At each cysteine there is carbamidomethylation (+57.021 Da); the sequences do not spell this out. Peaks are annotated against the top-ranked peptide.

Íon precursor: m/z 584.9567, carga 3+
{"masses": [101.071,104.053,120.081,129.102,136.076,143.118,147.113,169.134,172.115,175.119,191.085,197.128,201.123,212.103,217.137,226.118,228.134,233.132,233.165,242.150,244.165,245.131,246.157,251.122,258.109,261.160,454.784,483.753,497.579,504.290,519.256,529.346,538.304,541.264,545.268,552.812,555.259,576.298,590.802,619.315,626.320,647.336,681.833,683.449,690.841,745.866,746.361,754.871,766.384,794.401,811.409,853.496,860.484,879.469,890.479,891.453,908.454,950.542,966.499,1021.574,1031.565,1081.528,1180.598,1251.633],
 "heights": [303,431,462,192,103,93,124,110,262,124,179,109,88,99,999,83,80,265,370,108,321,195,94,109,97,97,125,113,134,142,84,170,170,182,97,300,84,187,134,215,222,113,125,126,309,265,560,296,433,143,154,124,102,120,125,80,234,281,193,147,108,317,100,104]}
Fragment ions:
  147.113 y1
  504.290 y4
  619.315 y5
  766.384 y6
  879.469 y7
  966.499 y8
  483.753 y8^2+
  1081.528 y9
  541.264 y9^2+
  1180.598 y10
  590.802 y10^2+
  1251.633 y11
  626.320 y11^2+
  690.841 y12^2+
  754.871 y13^2+
  811.409 y14^2+
  245.131 b2
  129.102 y1-18
  681.833 y12-18^2+
  745.866 y13-18^2+
  746.361 y13-17^2+
  555.259 b5-18
  217.137 a2
  201.123 int SL
  233.165 int LF-28
  242.150 int LQ
  258.109 int QE
  261.160 int LF
  101.071 Imm-Q
  104.053 Imm-M
  120.081 Imm-F
Putative peptide: MLQEAVDSLFDNSRK, probability 99%
PTMs: none; Error: -1.7 ppm; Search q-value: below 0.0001; Precursor neutral mass: 1751.848 Da; Order not shown by the fragments: N12-R14

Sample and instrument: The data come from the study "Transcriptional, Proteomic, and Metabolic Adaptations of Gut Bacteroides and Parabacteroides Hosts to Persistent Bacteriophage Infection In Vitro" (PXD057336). The protein sample was treated with trypsin for digestion. Spectra were recorded on Orbitrap Exploris 480 using HCD fragmentation.